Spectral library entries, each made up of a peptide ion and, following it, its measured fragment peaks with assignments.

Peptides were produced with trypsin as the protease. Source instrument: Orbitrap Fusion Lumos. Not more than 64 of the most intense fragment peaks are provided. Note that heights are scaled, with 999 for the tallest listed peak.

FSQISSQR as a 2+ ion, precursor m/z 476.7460
101.0708 381 = imm Q
105.0654 50
110.0712 261
120.0806 999 = imm F
129.0657 47
129.1020 62
143.1176 395
147.1124 38
162.0918 116
171.1126 80
175.1186 274 = y1
181.0605 35
181.1080 52
189.1026 38
192.0765 61
196.1441 44
197.1280 85
198.0884 33 = int SQ-H2O
207.1123 301 = a2
209.1033 172
214.1546 62
215.1387 53
216.0977 152 = int SQ
217.0983 61 = b2-H2O
235.1067 110 = b2
239.1172 32
275.1251 45
282.1206 30
286.1508 57 = y2-NH3
288.2025 29
303.1753 84 = y2
328.1504 58
345.1559 220 = b3-H2O
356.1584 29
363.1653 90 = b3
369.2207 30
371.1806 38
390.2083 197 = y3
394.6980 33 = y7-NH3++
435.2719 51
459.2350 43
460.2135 53 = y4-NH3
467.3188 29
536.3204 72
541.3428 49
584.7689 30
590.3246 948 = y5
593.7741 43
612.2747 45
696.3486 145
700.3691 297 = y6-H2O
700.3789 49
701.3604 226 = y6-NH3
718.3814 608 = y6
770.3681 28
787.4005 67 = y7-H2O
788.3963 133
805.4140 613 = y7
811.3759 119
815.4014 67
912.4237 226
922.4043 59
1031.4729 139
1049.4824 172
ID confidence: very strong, 99%

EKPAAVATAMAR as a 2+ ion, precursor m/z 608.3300
129.1021 316
141.1021 60 = int PA-CO
158.0922 13 = y1-NH3
169.0970 101 = int PA
171.1125 12 = int AV
175.1188 69 = y1
222.1235 46
240.1339 357 = b2-H2O
254.1489 14
258.1442 24 = b2
270.1809 39
278.1538 10
311.1701 14
311.2077 51
321.1552 38
322.1580 42
329.1816 23
339.2027 68 = int PAAV
377.1927 12 = y3
382.2456 11
408.2227 18 = b4-H2O
410.2404 26 = int PAAVA
421.2271 20
448.2335 31 = y4
479.2603 11 = b5-H2O
549.2791 99 = y5
591.3321 32
620.3174 285 = y6
719.3861 184 = y7
790.4229 284 = y8
861.4597 186 = y9
940.5030 20 = y10-H2O
941.4886 17 = y10-NH3
958.5121 999 = y10
1086.6044 32 = y11
1197.6338 30
ID confidence: very strong, 99%

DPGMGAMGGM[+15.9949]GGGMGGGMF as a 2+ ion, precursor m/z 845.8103
104.0453 35
104.0527 502 = imm M
113.0704 65
120.0805 193 = imm F
127.0504 33
155.0810 47 = int PG
161.0737 94 = int GM-CO
166.0860 216 = y1
172.0709 120 = int GGG
185.0912 42 = a2
189.0688 95 = int GM
210.0880 31
213.0864 93 = b2
227.1137 257
246.0907 80 = int GMG
262.0877 34 = int GGM[+15.9949]
270.1073 236 = b3
275.1171 38
296.1241 31
297.1260 156 = y2
303.1118 108 = int GGGM
325.1507 36
341.1587 37
351.0830 30
358.1537 45
373.1500 68
401.1488 60 = b4
414.1799 78 = int PGMGA
417.1584 36
434.1537 41
450.1773 34
456.1654 38
458.1706 57 = b5
461.1683 45
471.1715 32
472.1939 30
488.1864 39
500.1935 51
501.2119 36 = a6
529.2065 334 = b6
537.6909 48
539.2003 34
545.2227 65 = int PGMGAM
567.2242 51
584.2431 57
599.2180 41
642.2340 43 = b7-H2O
660.2429 237 = b7
717.2643 95 = b8
735.2731 30
774.2939 109 = b9
805.2729 30
857.3359 53
921.3314 120 = b10
971.3865 35
978.3487 201 = b11
978.3675 41
1028.3950 62 = b13-CH4SO
1035.3593 56
1035.3694 309 = b12
1074.3782 57 = b13-H2O
1092.3907 999 = b13
1223.4471 42 = b14
1394.5043 31 = b17
ID confidence: very strong, 99%

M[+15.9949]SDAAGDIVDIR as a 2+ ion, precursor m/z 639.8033
110.0707 66
120.0805 28
133.0426 24
136.0754 43
143.0810 52 = int AA
143.1174 35
147.1125 39
171.0759 65 = b2-CH4SO
175.1186 198 = y1
187.0705 24 = int DA
189.0686 30
201.1232 26
207.0789 117 = a2
217.0634 50 = b2-H2O
235.0744 327 = b2
238.0819 54
244.0912 31 = int AGD
256.0922 69 = int SDA-H2O
268.0931 36
271.1757 33 = y2-NH3
274.1014 38 = int SDA
286.1041 69 = b3-CH4SO
288.2024 999 = y2
302.0797 44
312.0822 41
327.1311 38
329.1084 34
332.0914 74 = b3-H2O
338.1808 142
345.1396 31 = int SDAA
350.1012 315 = b3
357.1378 31 = b4-CH4SO
357.2492 175
393.1424 28 = a4
403.1293 28 = b4-H2O
403.2269 82 = y3
421.1377 129 = b4
428.1718 36
439.2313 31
440.2347 41
446.1637 34
447.1543 29
474.1620 25 = b5-H2O
492.1774 49 = b5
502.2961 112 = y4
551.2457 28
552.3148 25
554.3209 29
615.3816 341 = y5
630.7979 29 = p-H2O++
690.3884 26
730.4142 139 = y6
763.4482 50
764.4592 191
787.4296 908 = y7
803.4676 54
803.4742 43
858.4664 670 = y8
880.4651 30
916.5615 46
929.5048 480 = y9
1044.5280 386 = y10
1131.5623 204 = y11
1141.5444 98
ID confidence: very strong, 99%

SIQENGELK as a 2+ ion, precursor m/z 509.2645
101.0708 76 = imm Q
102.0546 16 = imm E
105.0654 15
128.1068 31
129.0655 15
129.1019 78 = y1-H2O
130.0860 41 = y1-NH3
136.0751 14
145.0966 13
147.1126 97 = y1
173.0940 21
173.1281 999 = a2
187.0712 13 = int GE
201.1228 112 = b2
213.0862 16
230.1132 13 = int QE-CO
240.0970 15 = int QE-H2O
241.0820 33
242.1856 13 = y2-H2O
258.1079 36 = int QE
260.1964 146 = y2
284.0872 13
297.1549 15
301.1131 36 = int ENG
310.1733 22
329.1794 25 = b3
355.1224 36
371.2274 14 = y3-H2O
384.1498 12
395.1182 13
412.1447 62
419.1204 17
430.1563 15 = int ENGE
446.2594 68 = y4
478.2375 19
491.2459 34
500.2471 13
506.2333 89
523.1799 13
524.1615 40
540.2021 52
541.1866 52
543.2771 25 = y5-NH3
558.2115 22
560.3026 145 = y5
593.2922 14
606.2731 51
619.3178 33
653.2816 46
671.3286 49 = y6-H2O
672.3180 24 = y6-NH3
689.3465 201 = y6
702.3539 18
720.3640 13
735.3104 45
743.4015 46
782.3731 27
783.3551 18
799.3920 293 = y7-H2O
800.3779 398 = y7-NH3
806.3503 39
817.4034 416 = y7
888.4034 22
953.4962 30
ID confidence: very strong, 99%

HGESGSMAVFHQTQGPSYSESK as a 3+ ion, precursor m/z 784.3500
110.0712 999 = imm H
120.0807 120 = imm F
129.1021 135 = y1-H2O
130.0861 62 = y1-NH3
136.0757 83 = imm Y
147.1126 106 = y1
167.0931 56 = a2
195.0875 286 = b2
216.1342 60 = y2-H2O
234.1444 304 = y2
266.1245 82 = int HQ
285.1341 96 = int FH
306.1194 122 = b3-H2O
324.1302 110 = b3
345.1765 104 = y3-H2O
413.1926 51 = int FHQ
450.2200 215 = y4
537.2063 55 = b6-H2O
555.2155 71 = b6
564.2354 50
613.2828 82 = y5
664.3231 72
668.2495 57 = b7-H2O
685.3002 53 = b13++
686.2552 142 = b7
729.3030 87
757.2924 431 = b8
778.6921 54
798.3730 55
828.3663 115 = a9
836.3777 48 = y8-H2O
838.3518 68 = b9-H2O
854.3874 342 = y8
856.3618 447 = b9
865.3937 126
965.4215 149 = y9-NH3
975.4337 116 = a10
982.4490 70 = y9
1003.4287 470 = b10
1065.4871 59 = y10-H2O
1083.4921 281 = y10
1131.4875 58
1140.4902 215 = b11
1157.5114 127
1194.5277 183 = y11-NH3
1211.5533 104 = y11
1268.5453 180 = b12
1348.6071 217 = y12
1351.5918 68 = b13-H2O
1396.6307 57
1479.6366 84 = b14-H2O
1495.6780 113 = y13
1497.6523 103 = b14
1537.6572 76 = b15-NH3
1554.6722 189 = b15
1593.7272 124
1720.7491 139 = b17-H2O
1883.8186 53 = b18-H2O
1970.8308 95 = b19-H2O
2027.9148 65 = y19
2195.9590 70 = y21-H2O
2213.9778 125 = y21
2335.0293 82
2351.0276 168 = p
ID confidence: very strong, 99%